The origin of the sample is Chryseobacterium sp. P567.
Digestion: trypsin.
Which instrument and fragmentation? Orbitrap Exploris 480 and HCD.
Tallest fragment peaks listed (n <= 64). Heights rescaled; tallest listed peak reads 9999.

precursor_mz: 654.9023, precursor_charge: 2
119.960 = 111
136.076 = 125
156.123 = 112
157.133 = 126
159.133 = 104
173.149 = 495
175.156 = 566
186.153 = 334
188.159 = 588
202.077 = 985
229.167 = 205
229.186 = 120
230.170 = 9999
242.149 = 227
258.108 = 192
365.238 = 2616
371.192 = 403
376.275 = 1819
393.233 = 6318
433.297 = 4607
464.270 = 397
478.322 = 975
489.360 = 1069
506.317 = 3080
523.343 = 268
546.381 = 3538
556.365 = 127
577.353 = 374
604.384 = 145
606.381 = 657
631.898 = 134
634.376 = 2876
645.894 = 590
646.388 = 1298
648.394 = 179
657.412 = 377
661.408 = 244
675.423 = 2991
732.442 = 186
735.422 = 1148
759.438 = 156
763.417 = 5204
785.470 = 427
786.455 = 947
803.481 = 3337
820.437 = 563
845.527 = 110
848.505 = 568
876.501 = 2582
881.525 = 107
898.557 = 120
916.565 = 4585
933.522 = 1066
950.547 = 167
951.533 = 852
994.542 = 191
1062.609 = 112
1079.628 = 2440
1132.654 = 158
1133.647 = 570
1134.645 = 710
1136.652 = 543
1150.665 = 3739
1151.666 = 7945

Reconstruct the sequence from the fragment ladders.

In neutral form, the 2+ precursor at m/z 654.9023 has a mass of 1307.790 Da.

Series: y; read from: C-terminus; start: water plus a proton (19.018):
y1 376.275: +357.257 = K(+229.16)
y2 433.297: +57.022 = G
y3 546.381: +113.084 = L/I
y4 675.423: +129.042 = E
y5 803.481: +128.058 = Q
y6 916.565: +113.084 = L/I
From the end of the y ladder to the whole peptide (MH+): 392.23 = Y with the terminal +229.16

b ions, from the N-terminus, starting at a proton (1.007):
b1 393.233: +392.226 = Y with the terminal +229.16
b2 506.317: +113.084 = L/I
b3 634.376: +128.059 = Q
b4 763.417: +129.041 = E
b5 876.501: +113.084 = L/I
b6 933.522: +57.021 = G
Delta mass, final b ion to full peptide (MH+ minus water): 357.26 = K(+229.16)

The assignment is [+229.1629]-YLQEIGK[+229.1629], and calculation gives its mass as 1307.785 Da. The steps do not tell L from I, so the letters chosen there are not shown by the ladders.

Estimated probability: 99%
Annotated peaks:
| m/z | ion |
|---|---|
| 376.28 | y1 |
| 433.30 | y2 |
| 546.38 | y3 |
| 675.42 | y4 |
| 803.48 | y5 |
| 916.57 | y6 |
| 393.23 | b1 |
| 506.32 | b2 |
| 634.38 | b3 |
| 763.42 | b4 |
| 876.50 | b5 |
| 933.52 | b6 |
| 657.41 | y4-H2O |
| 785.47 | y5-H2O |
| 786.46 | y5-NH3 |
| 898.56 | y6-H2O |
| 365.24 | a1 |
| 478.32 | a2 |
| 606.38 | a3 |
| 735.42 | a4 |
| 848.51 | a5 |
| 645.89 | p-H2O++ |
| 646.39 | p-NH3++ |
| 242.15 | internal-LQ |
| 258.11 | internal-QE |
| 371.19 | internal-LQE |
| 136.08 | imm Y |
| 230.17 | whole tag |